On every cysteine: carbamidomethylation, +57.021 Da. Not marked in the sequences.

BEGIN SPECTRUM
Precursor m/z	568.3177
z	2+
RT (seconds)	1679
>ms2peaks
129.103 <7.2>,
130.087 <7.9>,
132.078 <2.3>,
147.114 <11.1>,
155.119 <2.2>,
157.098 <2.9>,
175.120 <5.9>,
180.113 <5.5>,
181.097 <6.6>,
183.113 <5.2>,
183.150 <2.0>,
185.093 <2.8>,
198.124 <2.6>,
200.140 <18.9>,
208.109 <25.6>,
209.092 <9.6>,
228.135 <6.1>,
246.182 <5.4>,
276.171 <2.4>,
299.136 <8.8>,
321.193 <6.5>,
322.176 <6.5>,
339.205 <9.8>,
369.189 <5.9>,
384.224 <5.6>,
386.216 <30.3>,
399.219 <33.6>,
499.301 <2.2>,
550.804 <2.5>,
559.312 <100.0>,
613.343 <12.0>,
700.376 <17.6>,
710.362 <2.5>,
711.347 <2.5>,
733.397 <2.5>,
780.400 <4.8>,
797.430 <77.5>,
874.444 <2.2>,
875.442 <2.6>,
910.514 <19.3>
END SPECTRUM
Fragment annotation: 175.12 = y1 +R | 386.22 = y3 +PN | 499.30 = y4 +I | 613.34 = y5 +N | 700.38 = y6 +S | 797.43 = y7 +P | 399.22 = y7^2 | 910.51 = y8 +I | 339.21 = b3 +QPI | 369.19 = y3-NH3 | 780.40 = y7-NH3 | 208.11 = b2-H2O | 209.09 = b2-NH3 | 321.19 = b3-H2O | 322.18 = b3-NH3 | 733.40 = b7-NH3 | 198.12 = a2 | 559.31 = precursor-H2O^2 | 157.10 = int. PS-CO | 185.09 = int. PS | 200.14 = int. NI-CO | 228.14 = int. NI | 299.14 = int. PSN
Putative peptide: QPIPSNIPNR
How sure: high, 99%
Also possible: nothing close
Matched intensity: 84%
Bonds covered: 7 of 9
From protein: E3 ubiquitin-protein ligase RNF166 (RNF166, Q96A37)
Protein positions: 138-147
Measured neutral mass: 1134.621 Da
Residues the ladder does not order: Q1-P2, P8-N9

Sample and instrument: organism=Homo sapiens. Precursor fragmentation: HCD.